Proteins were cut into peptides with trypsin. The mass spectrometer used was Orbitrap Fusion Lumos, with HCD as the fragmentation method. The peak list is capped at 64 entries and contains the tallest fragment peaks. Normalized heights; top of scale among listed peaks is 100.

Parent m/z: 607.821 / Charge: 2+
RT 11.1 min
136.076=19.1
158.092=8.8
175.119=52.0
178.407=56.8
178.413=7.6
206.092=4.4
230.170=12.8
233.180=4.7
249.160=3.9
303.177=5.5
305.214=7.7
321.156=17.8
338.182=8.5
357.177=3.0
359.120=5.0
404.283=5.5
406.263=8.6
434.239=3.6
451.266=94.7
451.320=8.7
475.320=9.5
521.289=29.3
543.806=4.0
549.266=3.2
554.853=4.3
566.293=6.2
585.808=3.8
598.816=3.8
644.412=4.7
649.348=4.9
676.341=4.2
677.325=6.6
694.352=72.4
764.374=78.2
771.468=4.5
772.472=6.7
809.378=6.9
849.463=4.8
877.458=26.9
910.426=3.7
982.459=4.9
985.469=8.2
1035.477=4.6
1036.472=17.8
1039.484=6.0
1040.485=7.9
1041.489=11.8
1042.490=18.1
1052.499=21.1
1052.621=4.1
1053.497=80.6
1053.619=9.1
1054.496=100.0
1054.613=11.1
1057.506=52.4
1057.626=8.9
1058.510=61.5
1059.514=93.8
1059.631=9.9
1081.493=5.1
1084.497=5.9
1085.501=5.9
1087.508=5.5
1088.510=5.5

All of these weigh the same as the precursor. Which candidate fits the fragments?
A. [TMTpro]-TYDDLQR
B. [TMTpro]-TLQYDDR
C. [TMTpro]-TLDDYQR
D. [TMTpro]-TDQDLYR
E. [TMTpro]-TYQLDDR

Candidate D.

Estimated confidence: 99%
Peak assignments: 451.266 = y3 | 764.374 = b4 | 694.352 = y5 | 175.119 = y1 | 521.289 = b2 | 877.458 = b5 | 136.076 = Y immonium | 321.156 = y2-NH3 | 158.092 = y1-NH3 | 406.263 = b1 | 338.182 = y2 | 305.214 = whole tag | 809.378 = y6 | 677.325 = y5-NH3 | 566.293 = y4 | 359.120 = internal-DQD | 649.348 = b3 | 849.463 = a5 | 676.341 = y5-H2O | 598.816 = p-H2O++ | 434.239 = y3-NH3 | 549.266 = y4-NH3 | 357.177 = internal-QDL